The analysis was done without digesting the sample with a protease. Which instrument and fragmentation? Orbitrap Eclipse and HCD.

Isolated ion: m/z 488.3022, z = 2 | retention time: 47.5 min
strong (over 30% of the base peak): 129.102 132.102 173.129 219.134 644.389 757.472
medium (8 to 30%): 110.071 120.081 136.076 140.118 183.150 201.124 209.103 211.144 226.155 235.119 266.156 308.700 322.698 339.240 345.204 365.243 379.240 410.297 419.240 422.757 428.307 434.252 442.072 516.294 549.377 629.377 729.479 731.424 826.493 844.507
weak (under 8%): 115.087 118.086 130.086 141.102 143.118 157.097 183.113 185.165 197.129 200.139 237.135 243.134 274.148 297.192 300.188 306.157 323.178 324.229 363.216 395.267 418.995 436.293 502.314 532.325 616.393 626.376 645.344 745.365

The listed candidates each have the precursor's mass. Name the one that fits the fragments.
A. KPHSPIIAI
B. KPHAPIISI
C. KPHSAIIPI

Option: B; peptide: KPHAPIISI.

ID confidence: 0.99
Peak assignments: {"immonium H": 110.071, "y1": 132.102, "internal PI-CO": 183.150, "y2-H2O": 201.124, "internal HA": 209.103, "internal PI": 211.144, "y2": 219.134, "b2": 226.155, "internal PH": 235.119, "b5++": 266.156, "internal PHA": 306.157, "b6++": 322.698, "internal PII": 324.229, "b3-H2O": 345.204, "b3": 363.216, "b7++": 379.240, "internal APII": 395.267, "internal HAPI": 419.240, "b8++": 422.757, "b4": 434.252, "internal PHAPI": 516.294, "a6": 616.393, "b6-H2O": 626.376, "internal PHAPII": 629.377, "b6": 644.389, "a7": 729.479, "b7": 757.472, "b8-H2O": 826.493, "b8": 844.507}